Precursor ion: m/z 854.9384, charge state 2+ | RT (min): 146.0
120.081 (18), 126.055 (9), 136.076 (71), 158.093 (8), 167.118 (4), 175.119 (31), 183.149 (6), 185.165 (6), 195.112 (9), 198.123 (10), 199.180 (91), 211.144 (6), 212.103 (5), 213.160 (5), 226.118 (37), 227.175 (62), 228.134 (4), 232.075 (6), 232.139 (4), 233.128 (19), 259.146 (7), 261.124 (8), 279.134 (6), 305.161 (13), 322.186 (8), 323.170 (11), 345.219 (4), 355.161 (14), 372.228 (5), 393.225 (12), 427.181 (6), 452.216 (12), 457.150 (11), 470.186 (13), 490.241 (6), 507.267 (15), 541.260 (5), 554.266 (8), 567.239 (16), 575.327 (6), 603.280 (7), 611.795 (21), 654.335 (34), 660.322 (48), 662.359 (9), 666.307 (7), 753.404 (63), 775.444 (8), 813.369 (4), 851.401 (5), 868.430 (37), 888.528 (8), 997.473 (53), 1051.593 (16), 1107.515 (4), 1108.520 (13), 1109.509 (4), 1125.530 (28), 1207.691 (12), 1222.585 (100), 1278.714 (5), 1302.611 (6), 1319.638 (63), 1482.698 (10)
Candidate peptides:
* IIYPPQEDVFNAFR (99%)
PTMs: none; Formula: C81H117N19O22; Mass error: +0.1 ppm; Cleavages seen: 12 of 13; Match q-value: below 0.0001; Protein match: Uracil-DNA glycosylase (ung, B4F058); Location: 36-49; Observed mass: 1707.862 Da; Order not shown by the fragments: none
Peak annotations:
120.081 18 immonium F
126.055 9 unassigned
136.076 71 immonium Y
158.093 8 y1-NH3
167.118 4 internal PP-CO
175.119 31 y1
183.149 6 unassigned
185.165 6 unassigned
195.112 9 internal PP
198.123 10 internal PQ-CO
199.180 91 a2
211.144 6 unassigned
212.103 5 unassigned
213.160 5 unassigned
226.118 37 internal PQ
227.175 62 b2
228.134 4 unassigned
232.075 6 unassigned
232.139 4 unassigned
233.128 19 internal YP-CO
259.146 7 unassigned
261.124 8 internal YP
279.134 6 unassigned
305.161 13 y2-NH3
322.186 8 y2
323.170 11 internal PPQ
345.219 4 unassigned
355.161 14 internal PQE
372.228 5 b3-H2O
393.225 12 y3
427.181 6 unassigned
452.216 12 internal PPQE
457.150 11 unassigned
470.186 13 internal PQED
490.241 6 y4-NH3
507.267 15 y4
541.260 5 unassigned
554.266 8 y9-H2O^2
567.239 16 internal PPQED
575.327 6 unassigned
603.280 7 y10-NH3^2
611.795 21 y10^2
654.335 34 y5
660.322 48 y11^2
662.359 9 unassigned
666.307 7 internal PPQEDV
753.404 63 y6
775.444 8 unassigned
813.369 4 unassigned
851.401 5 y7-NH3
868.430 37 y7
888.528 8 unassigned
997.473 53 y8
1051.593 16 unassigned
1107.515 4 y9-H2O
1108.520 13 unassigned
1109.509 4 unassigned
1125.530 28 y9
1207.691 12 unassigned
1222.585 100 y10
1278.714 5 unassigned
1302.611 6 y11-NH3
1319.638 63 y11
1482.698 10 y12
Likely co-fragmented peptide: AC(+57.02)AEAGVYLISPFVGR (2+), giving 232.075 = b2, 232.139 = y2, 575.327 = y5, 662.359 = y6, 775.444 = y7, 888.528 = y8, 1051.593 = y9, 1278.714 = y12

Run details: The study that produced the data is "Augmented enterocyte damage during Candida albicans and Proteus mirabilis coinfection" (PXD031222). The study covers Candida albicans and Proteus mirabilis HI4320. Sample conditions: strain: HI4320; medium: KBM cell culture medium; treatment: none (unconditioned medium); time: 5 h. Proteolytic enzyme: trypsin. The instrument used was Q Exactive HF.